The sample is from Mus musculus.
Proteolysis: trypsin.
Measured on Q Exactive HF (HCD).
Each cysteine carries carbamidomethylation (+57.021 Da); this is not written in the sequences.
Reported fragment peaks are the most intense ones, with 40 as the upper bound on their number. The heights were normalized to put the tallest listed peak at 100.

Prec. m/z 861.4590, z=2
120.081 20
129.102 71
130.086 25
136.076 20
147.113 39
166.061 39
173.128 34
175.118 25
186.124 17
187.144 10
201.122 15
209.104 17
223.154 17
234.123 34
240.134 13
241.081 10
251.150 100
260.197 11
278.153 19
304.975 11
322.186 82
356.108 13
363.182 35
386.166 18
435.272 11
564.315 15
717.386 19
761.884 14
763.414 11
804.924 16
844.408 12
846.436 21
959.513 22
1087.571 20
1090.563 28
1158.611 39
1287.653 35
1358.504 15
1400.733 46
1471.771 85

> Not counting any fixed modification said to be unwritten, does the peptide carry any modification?
No modification to report.

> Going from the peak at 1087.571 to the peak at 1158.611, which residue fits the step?
Gap 71.040: alanine (A), residue mass 71.037.

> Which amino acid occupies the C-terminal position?
Arginine (R).

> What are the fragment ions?
175.118: y1, 717.386: y6, 846.436: y7, 959.513: y8, 1087.571: y9, 1158.611: y10, 1287.653: y11, 1400.733: y12, 1471.771: y13, 804.924: y14^2, 251.150: b2, 322.186: b3, 435.272: b4, 564.315: b5, 763.414: b7, 223.154: a2, 209.104: internal HA

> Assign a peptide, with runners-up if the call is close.
- IHALEAQIEALEQTR: 0.99